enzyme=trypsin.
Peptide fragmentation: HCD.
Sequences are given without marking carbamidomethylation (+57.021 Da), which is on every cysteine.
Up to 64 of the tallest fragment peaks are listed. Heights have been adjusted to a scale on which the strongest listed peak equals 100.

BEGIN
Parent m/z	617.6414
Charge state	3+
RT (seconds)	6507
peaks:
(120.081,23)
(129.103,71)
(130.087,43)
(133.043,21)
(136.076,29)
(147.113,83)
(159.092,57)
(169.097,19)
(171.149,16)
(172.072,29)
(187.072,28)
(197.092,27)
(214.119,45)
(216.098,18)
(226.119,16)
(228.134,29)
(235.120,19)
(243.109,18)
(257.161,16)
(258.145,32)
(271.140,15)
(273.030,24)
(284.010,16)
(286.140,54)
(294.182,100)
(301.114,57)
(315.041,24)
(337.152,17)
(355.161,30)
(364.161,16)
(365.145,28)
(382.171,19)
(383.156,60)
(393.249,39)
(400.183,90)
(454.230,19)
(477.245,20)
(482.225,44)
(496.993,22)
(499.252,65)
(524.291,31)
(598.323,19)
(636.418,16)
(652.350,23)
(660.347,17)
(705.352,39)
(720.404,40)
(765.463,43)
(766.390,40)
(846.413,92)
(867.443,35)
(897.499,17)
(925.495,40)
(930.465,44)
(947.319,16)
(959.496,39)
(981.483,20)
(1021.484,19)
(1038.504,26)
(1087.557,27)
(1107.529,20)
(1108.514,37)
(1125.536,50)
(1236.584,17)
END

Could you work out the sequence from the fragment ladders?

The precursor ion (m/z 617.6414, charge 3+) has a neutral mass of 1849.902 Da.

y series, read from the C-terminus, beginning at water plus a proton (19.018):
y1 147.113: +128.095 = K
y2 294.182: +147.069 = F
y3 393.249: +99.067 = V
y4 524.291: +131.042 = M
y5 652.350: +128.059 = Q
y6 766.390: +114.040 = N
y7 867.443: +101.053 = T
y8 981.483: +114.040 = N
y9 1038.504: +57.021 = G
y10 1125.536: +87.032 = S
From the last y ion up to MH+: 725.37 = a stretch that the mass alone does not identify

b series, read from the N-terminus, beginning at a proton (1.007):
b2 214.119: +213.112 = a gap (could be G + R, or N + V, in either order)
b3 271.140: +57.021 = G
b4 400.183: +129.043 = E
b5 499.252: +99.069 = V
b6 598.323: +99.071 = V

b 598.323 plus y 1125.536 differs from the neutral mass plus two protons by 128.06 = Q

Combined: [gap 213.112]GEVVQSGNTNQMVFK. These steps give only the mass of each gap.

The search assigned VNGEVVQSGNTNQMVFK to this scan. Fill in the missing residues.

The gap of 213.112 is VN, calculated 213.111.
Peptide mass: 1849.899 Da (calculated).

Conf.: confident
Peak identities:
120.081 immonium F
129.103 y1-H2O+
130.087 y1-NH3+
147.113 y1+
172.072 internal NG
187.072 internal GE
197.092 b2-NH3+
214.119 b2+
216.098 internal QS
228.134 internal VQ
243.109 internal NQ
271.140 b3+
286.140 internal GEV
294.182 y2+
301.114 internal NGE
382.171 b4-H2O+
383.156 b4-NH3+
393.249 y3+
400.183 b4+
482.225 b5-NH3+
499.252 b5+
524.291 y4+
598.323 b6+
652.350 y5+
766.390 y6+
867.443 y7+
981.483 y8+
1021.484 y9-NH3+
1038.504 y9+
1107.529 y10-H2O+
1108.514 y10-NH3+
1125.536 y10+